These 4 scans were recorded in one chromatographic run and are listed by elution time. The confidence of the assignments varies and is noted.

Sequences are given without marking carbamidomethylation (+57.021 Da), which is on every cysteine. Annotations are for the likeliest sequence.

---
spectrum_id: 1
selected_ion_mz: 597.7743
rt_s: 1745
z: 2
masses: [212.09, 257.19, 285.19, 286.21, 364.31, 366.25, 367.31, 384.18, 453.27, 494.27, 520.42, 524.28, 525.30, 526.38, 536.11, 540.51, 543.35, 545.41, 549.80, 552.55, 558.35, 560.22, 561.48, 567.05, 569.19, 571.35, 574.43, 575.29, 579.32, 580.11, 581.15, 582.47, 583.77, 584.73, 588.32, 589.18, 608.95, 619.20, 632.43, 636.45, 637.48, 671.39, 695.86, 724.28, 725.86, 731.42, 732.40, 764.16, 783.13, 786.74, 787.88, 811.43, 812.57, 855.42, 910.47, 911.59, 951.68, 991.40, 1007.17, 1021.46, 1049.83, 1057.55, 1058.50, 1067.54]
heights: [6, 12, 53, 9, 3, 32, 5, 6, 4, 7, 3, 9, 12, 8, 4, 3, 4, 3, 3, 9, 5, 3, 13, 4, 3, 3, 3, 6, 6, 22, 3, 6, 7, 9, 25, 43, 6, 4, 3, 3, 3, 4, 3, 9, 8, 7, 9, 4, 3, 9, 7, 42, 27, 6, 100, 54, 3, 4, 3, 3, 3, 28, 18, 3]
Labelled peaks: 257.19 a2+; 285.19 b2+; 364.31 y3+; 366.25 b3-H2O+; 367.31 b3-H2O+ M+1; 384.18 b3+; 453.27 b4-H2O+; 524.28 y4+; 558.35 b5+; 589.18 precursor-H2O++; 637.48 y5+; 671.39 b6+; 724.28 y6+; 811.43 y7+; 812.57 y7+ M+1; 910.47 y8+; 911.59 y8+ M+1; 991.40 b8+; 1057.55 y9+; 1058.50 y9+ M+1
First choice: HFVSSICCGK
Certainty: firm, 99%
Mods: only the fixed ones
Source protein: tRNA (guanine-N(7)-)-methyltransferase non-catalytic subunit TRM82 (TRM82, Q03774)

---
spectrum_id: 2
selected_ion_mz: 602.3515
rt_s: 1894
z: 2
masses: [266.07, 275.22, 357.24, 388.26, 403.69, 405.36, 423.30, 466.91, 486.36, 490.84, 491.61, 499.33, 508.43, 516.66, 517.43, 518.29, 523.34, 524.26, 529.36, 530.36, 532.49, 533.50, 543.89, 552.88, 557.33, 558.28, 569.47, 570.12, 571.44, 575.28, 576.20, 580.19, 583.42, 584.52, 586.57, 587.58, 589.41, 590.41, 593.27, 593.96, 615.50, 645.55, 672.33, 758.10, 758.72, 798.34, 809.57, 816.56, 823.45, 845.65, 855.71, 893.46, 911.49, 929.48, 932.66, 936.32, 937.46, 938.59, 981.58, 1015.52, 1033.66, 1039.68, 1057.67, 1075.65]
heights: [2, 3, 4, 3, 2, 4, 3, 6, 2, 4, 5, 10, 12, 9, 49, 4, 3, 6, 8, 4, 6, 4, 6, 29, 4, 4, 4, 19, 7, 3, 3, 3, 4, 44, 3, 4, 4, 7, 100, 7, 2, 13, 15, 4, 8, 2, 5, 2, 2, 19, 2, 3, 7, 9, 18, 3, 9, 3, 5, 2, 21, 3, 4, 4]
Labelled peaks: 466.91 y8++; 508.43 y9-H2O++; 516.66 y4+; 517.43 y9++; 552.88 y10++; 593.27 precursor-H2O++; 645.55 y5+; 816.56 b8+; 845.65 y7+; 929.48 b9+; 932.66 y8+; 1033.66 y9+; 1039.68 b10-H2O+; 1057.67 b10+
First choice: VATSSLEQLKK
Certainty: firm, 99%
Mods: none
Source protein: Transaldolase NQM1 (NQM1, P53228)

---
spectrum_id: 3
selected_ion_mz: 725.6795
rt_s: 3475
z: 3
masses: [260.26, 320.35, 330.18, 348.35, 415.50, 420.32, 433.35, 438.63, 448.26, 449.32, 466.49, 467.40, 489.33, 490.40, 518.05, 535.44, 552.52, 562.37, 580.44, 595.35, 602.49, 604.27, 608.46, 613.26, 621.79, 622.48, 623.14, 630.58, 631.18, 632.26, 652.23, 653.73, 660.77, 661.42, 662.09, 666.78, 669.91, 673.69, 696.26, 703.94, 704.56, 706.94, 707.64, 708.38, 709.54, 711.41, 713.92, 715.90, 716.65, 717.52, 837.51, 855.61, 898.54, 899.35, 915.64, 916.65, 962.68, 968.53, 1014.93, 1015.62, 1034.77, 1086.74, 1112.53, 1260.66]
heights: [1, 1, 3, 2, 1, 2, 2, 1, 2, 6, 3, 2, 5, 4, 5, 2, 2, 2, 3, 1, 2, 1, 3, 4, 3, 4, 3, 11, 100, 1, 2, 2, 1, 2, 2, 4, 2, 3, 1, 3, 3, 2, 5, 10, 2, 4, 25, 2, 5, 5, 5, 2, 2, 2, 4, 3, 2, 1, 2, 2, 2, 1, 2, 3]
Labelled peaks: 448.26 y4+; 608.46 y5+; 630.58 y11++; 837.51 y7+; 1112.53 y10+
First choice: EGVKQPNYFGSMTQCSTLK
Certainty: firm, 99%
Mods: only the fixed ones
Source protein: Inositol-3-phosphate synthase (INO1, P11986)

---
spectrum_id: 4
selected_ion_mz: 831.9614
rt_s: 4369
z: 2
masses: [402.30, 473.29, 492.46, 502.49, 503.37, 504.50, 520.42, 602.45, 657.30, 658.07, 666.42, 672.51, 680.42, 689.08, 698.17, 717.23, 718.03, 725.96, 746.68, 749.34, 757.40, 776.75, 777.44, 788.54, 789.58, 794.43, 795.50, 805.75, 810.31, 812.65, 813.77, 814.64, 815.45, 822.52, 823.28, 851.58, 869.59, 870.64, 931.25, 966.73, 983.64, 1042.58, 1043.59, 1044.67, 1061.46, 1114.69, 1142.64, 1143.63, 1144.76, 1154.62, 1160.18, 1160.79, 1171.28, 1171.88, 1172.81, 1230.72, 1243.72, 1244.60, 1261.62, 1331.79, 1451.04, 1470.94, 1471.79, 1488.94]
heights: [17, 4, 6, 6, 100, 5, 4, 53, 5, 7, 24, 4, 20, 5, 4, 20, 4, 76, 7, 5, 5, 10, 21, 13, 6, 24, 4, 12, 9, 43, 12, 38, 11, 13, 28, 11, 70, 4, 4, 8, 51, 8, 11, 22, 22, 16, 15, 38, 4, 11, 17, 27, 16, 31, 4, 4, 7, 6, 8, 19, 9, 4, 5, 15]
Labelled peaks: 402.30 y3+; 492.46 b4+; 602.45 y5+; 814.64 y7+; 815.45 y7+ M+1; 823.28 precursor-H2O++; 1043.59 b9-H2O+; 1044.67 b9-NH3+; 1061.46 b9+; 1171.88 y10+; 1172.81 y10+ M+1; 1243.72 b11-H2O+; 1261.62 b11+; 1470.94 b13-H2O+; 1471.79 b13-NH3+; 1488.94 b13+
First choice: KTDFDKNLVLSNIR
Certainty: fair, 80%
Alternatives: other, speculative, 20%

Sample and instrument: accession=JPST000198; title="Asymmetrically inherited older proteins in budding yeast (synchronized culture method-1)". Organism: Saccharomyces cerevisiae. The sample: material: daughter cells; treatment: alpha-factor synchronization; time: one cell cycle after G1 release; fraction: fraction 22. Proteolysis was carried out with trypsin. Analysis was carried out on LTQ Orbitrap. Fragments were measured at unit resolution, so match them within 0.5 m/z.